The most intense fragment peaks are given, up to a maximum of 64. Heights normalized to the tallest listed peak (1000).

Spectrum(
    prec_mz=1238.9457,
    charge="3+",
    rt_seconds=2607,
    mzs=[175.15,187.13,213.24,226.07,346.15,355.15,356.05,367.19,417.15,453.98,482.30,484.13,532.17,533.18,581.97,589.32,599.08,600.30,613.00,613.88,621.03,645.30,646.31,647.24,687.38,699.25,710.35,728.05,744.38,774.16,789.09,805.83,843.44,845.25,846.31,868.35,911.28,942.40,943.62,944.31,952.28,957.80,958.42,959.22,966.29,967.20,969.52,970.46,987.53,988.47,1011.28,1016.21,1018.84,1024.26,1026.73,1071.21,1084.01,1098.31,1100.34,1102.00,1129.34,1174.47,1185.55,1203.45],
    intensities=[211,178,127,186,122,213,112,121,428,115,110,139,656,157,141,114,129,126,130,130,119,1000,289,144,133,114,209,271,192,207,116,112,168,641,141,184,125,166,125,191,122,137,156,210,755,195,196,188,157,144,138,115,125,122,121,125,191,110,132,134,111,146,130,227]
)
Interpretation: TLPYLVSNVIELLDVDPQEEEDDGSVTVLDNQR (good, 90%)
Modifications: none | Precursor error: -0.2 ppm | Backbone bonds with an ion: 11 of 32 | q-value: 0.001 | Order not fixed by the main ion series: T1-V6, S7-V9, I10-D16, P17-D22, D23-S25, N31-Q32
Fragment assignments:
645.30  y5
966.29  y17 2+
532.17  y4
845.25  y7
417.15  y3
646.31  y5 isotope
1203.45  y11
175.15  y1
969.52  b9-H2O
744.38  y6
944.31  y8
187.13  a2
533.18  y4 isotope
987.53  b9
846.31  y7 isotope
687.38  b6
1185.55  y11-H2O

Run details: The study's record names Drosophila melanogaster and Homo sapiens. The peptides result from digestion with trypsin. Instrument for these spectra: Orbitrap Fusion. Fragments were measured at unit resolution, so match them within 0.5 m/z.